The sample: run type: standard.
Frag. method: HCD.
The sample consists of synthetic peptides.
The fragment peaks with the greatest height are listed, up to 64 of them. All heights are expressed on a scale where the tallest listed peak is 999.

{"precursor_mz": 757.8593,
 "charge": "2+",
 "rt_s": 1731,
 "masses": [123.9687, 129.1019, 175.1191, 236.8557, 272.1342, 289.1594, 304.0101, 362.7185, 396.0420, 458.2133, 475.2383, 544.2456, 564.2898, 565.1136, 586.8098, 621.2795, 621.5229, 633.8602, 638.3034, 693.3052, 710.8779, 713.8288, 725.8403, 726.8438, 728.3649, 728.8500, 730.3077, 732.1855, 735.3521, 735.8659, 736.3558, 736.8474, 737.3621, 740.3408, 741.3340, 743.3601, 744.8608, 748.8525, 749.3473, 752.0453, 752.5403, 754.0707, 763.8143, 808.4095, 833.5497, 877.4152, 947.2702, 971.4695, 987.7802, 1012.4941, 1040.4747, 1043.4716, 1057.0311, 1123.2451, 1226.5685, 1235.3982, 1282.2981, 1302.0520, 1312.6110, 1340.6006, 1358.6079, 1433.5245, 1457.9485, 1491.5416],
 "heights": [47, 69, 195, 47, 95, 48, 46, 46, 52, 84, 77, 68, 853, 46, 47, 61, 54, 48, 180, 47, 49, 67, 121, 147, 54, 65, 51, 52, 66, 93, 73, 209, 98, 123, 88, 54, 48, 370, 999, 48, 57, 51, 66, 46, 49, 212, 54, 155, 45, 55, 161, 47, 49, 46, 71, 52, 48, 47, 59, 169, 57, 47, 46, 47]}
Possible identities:
* ANSDRYAVYWNR (99%)
PTMs: none
Molecular formula: C67H95N21O20
Mass error: -1.4 ppm
Matched intensity: 60%
Bond coverage: 8 of 11
Neutral mass: 1513.704 Da
Marked peaks:
175.1191 y1
272.1342 y2-NH3
289.1594 y2
458.2133 y3-NH3
475.2383 y3
544.2456 b5
564.2898 y8 2+
621.2795 y4-NH3
638.3034 y4
713.8288 y11-NH3 2+
737.3621 y5
748.8525 precursor-H2O 2+
749.3473 precursor-NH3 2+
808.4095 y6
877.4152 b8
971.4695 y7
1040.4747 b9
1226.5685 b10
1312.6110 y10-NH3
1340.6006 b11